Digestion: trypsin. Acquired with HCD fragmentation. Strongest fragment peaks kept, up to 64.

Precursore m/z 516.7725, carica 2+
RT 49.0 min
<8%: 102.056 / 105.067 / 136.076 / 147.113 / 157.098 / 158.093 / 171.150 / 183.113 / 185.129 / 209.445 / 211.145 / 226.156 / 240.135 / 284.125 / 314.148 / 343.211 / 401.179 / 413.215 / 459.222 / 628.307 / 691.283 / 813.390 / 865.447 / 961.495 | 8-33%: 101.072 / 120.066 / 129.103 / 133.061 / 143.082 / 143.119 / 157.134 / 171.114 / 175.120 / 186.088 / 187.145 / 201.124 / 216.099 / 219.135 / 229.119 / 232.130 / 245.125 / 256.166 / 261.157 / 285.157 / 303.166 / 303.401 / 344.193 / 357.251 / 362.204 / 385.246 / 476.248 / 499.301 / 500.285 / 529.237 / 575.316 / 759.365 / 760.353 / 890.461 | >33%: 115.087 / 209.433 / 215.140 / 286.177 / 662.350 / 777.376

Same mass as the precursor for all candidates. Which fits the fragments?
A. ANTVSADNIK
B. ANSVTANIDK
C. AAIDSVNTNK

C, peptide AAIDSVNTNK.

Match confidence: very strong, 99%
Annotation: 115.087 a2, 129.103 y1-H2O, 143.082 b2, 147.113 y1, 256.166 b3, 261.157 y2, 344.193 y3-H2O, 362.204 y3, 459.222 y4-NH3, 476.248 y4, 575.316 y5, 662.350 y6, 759.365 y7-H2O, 760.353 y7-NH3, 777.376 y7, 890.461 y8, 961.495 y9